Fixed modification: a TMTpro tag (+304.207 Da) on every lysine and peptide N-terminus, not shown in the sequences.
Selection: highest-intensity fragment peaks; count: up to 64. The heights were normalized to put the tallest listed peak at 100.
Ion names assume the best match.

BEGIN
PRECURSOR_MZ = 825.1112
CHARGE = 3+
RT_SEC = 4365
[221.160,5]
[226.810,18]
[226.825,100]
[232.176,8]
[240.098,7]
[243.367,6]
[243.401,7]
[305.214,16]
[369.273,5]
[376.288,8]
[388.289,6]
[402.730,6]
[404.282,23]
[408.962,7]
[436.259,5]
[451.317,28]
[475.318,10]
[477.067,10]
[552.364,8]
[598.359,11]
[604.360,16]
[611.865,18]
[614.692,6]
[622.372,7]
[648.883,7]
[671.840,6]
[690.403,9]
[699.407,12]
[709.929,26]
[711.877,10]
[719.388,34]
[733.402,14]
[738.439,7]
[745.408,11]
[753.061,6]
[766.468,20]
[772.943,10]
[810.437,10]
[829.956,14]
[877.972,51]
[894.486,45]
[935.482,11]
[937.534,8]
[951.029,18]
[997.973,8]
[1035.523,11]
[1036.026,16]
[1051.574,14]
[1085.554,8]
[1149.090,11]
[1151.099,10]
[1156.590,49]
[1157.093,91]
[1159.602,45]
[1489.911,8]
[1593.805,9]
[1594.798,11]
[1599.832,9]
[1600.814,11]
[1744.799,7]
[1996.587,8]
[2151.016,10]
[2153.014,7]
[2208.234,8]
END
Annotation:
ion	m/z
y12 2+	877.97
b4	719.39
y1	451.32
b1	404.28
b3	604.36
intact tag	305.21
y15 2+ iso1	1036.03
y6	1051.57
y15 2+	1035.52
y13 2+	935.48
b2	475.32
b10 2+	711.88
a1	376.29
y2	552.36
y3	738.44
Plausible peptides:
* VAEN(deam)GTIRFEPESWTK, high
Formula: C99[13C]14H175N23[15N]4O34
Calculated monoisotopic mass: 2472.3146 Da
Precursor error: -1.1 ppm
Protein: Valine--tRNA ligase (valS, Q6MQK8)
Protein positions: 377-392
Order not shown by the fragments: G5-E10, P11-S13

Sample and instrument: The enzyme used for digestion was trypsin. Which instrument? Orbitrap Fusion Lumos.